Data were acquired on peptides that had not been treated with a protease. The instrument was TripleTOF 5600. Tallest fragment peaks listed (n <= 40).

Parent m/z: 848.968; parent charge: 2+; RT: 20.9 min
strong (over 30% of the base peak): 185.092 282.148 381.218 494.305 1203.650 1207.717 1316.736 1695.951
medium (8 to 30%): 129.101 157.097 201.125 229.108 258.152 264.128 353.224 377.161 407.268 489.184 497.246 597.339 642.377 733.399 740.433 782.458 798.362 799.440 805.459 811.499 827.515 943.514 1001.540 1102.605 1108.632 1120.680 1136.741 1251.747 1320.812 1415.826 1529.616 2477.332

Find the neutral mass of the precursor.
1695.921 Da, i.e. (m/z − 1.00728) × 2.

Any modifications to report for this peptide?
No, none.

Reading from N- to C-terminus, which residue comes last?
N, asparagine.

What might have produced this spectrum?
SPPVITTNKGLVLDEN
Confidence in the match: confident, 99%
Other possibilities: none close

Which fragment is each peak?
157.097	a2+
185.092	b2+
282.148	b3+
353.224	a4+
381.218	b4+
407.268	int. PPVI
494.305	b5+
805.459	y15++
1001.540	y9+
1102.605	y10+
1108.632	b11+
1203.650	y11+
1207.717	b12+
1316.736	y12+
1320.812	b13+
1415.826	y13+